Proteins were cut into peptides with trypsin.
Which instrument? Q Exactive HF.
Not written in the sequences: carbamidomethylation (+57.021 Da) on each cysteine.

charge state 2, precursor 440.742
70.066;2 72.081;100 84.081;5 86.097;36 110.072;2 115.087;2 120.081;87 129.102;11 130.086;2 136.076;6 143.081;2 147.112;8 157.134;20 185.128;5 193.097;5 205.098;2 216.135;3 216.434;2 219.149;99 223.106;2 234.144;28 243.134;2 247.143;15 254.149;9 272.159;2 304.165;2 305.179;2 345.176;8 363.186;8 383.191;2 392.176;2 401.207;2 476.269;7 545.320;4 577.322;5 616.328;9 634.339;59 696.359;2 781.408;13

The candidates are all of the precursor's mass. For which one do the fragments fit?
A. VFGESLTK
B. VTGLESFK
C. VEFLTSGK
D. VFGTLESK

D - VFGTLESK.

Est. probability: 99%
Fragment matches: {"y1 +K": 147.112, "y2 +S": 234.144, "y3 +E": 363.186, "y4 +L": 476.269, "y5 +T": 577.322, "y6 +G": 634.339, "y7 +F": 781.408, "b2 +VF": 247.143, "b3 +G": 304.165, "y1-H2O": 129.102, "y1-NH3": 130.086, "y2-H2O": 216.135, "y3-H2O": 345.176, "y6-H2O": 616.328, "a2": 219.149, "FG internal": 205.098, "LE internal": 243.134, "GTL-H2O internal": 254.149, "GTL internal": 272.159, "immonium V": 72.081, "immonium K-NH3": 84.081, "immonium L/I": 86.097, "immonium F": 120.081}